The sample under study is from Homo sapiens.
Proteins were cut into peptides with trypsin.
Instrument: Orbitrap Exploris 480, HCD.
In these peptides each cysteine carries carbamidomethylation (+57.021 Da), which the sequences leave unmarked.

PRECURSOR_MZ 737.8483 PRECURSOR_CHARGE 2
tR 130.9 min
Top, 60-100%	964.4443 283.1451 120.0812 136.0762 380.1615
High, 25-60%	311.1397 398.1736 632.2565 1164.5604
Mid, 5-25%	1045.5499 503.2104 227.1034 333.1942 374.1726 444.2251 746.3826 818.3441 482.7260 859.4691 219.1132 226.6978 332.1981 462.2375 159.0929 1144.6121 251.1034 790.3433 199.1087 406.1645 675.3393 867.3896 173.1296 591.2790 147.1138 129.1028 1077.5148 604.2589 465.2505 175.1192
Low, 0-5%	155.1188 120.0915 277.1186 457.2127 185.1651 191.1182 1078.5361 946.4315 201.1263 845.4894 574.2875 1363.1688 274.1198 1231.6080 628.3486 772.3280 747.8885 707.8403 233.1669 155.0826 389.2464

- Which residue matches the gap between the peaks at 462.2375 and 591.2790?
  The gap amounts to 129.0415; the matching residue is glutamate (E) at residue mass 129.0426.

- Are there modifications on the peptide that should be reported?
  No reportable modification.

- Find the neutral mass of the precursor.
  M = (m/z − 1.00728) × 2 = 1473.682 Da.

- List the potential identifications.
  FYSLPEFEEWK
Reliability: 99%

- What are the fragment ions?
  120.0812 [immonium F]; 129.1028 [y1-H2O]; 136.0762 [immonium Y]; 147.1138 [y1]; 159.0929 [immonium W]; 199.1087 [internal-PE-CO]; 227.1034 [internal-PE]; 251.1034 [internal-YS]; 277.1186 [internal-EF]; 283.1451 [a2]; 311.1397 [b2]; 333.1942 [y2]; 374.1726 [internal-PEF]; 380.1615 [b3-H2O]; 398.1736 [b3]; 406.1645 [internal-EFE]; 444.2251 [y3-H2O]; 462.2375 [y3]; 482.7260 [y7²⁺]; 591.2790 [y4]; 632.2565 [internal-PEFEE]; 818.3441 [internal-PEFEEW]; 867.3896 [y6]; 946.4315 [y7-H2O]; 964.4443 [y7]; 1164.5604 [y9]

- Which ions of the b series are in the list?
  b2 and b3.